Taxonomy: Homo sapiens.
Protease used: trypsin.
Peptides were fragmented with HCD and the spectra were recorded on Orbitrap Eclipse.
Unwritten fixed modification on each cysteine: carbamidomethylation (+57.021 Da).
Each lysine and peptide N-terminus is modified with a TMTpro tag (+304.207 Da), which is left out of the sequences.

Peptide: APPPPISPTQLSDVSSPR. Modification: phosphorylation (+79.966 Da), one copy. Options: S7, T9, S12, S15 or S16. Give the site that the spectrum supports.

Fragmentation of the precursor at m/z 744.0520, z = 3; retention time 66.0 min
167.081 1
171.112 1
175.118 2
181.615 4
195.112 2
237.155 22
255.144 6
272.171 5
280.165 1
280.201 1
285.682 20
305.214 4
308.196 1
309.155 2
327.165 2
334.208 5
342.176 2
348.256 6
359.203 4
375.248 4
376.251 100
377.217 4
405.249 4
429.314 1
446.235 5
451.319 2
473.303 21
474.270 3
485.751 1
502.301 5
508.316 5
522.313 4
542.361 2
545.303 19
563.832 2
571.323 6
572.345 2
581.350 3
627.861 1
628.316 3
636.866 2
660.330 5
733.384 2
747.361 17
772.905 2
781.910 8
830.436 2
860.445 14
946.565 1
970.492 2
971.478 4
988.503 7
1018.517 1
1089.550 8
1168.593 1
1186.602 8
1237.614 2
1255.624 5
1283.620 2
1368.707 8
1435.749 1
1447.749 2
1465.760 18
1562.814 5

The peptide is APPPPIS(ph)PTQLSDVSSPR; the site is S7. The ions y10 at 1089.550 and y11 at 1186.602 fit S7 and not T9. y7 at 747.361, y8 at 860.445 and y10 at 1089.550 can be explained by S7 but not by S12. The ions y5 at 545.303, y7 at 747.361 and y8 at 860.445 fit S7 and not S15.

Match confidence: 0.99
Ion assignments: {"y1": 175.118, "internal PP": 195.112, "y2-NH3": 255.144, "y2": 272.171, "tag ion": 305.214, "internal PPI": 308.196, "internal PTQ-H2O": 309.155, "internal PTQ": 327.165, "y3-NH3": 342.176, "a1": 348.256, "y3": 359.203, "b1": 376.251, "internal PPPI": 405.249, "y4": 446.235, "b2": 473.303, "y9-H2O^2": 485.751, "internal PPPPI": 502.301, "a3": 542.361, "y5": 545.303, "y12-H3PO4^2": 628.316, "y6": 660.330, "y14-H3PO4^2": 733.384, "y7": 747.361, "y15-H3PO4^2": 781.910, "y16-H3PO4^2": 830.436, "y8": 860.445, "b7-H3PO4": 946.565, "y9-H2O": 970.492, "y9-NH3": 971.478, "y9": 988.503, "y10": 1089.550, "y11-H2O": 1168.593, "y11": 1186.602, "y12-H3PO4": 1255.624, "y13-H3PO4": 1368.707, "y15-H3PO4": 1562.814}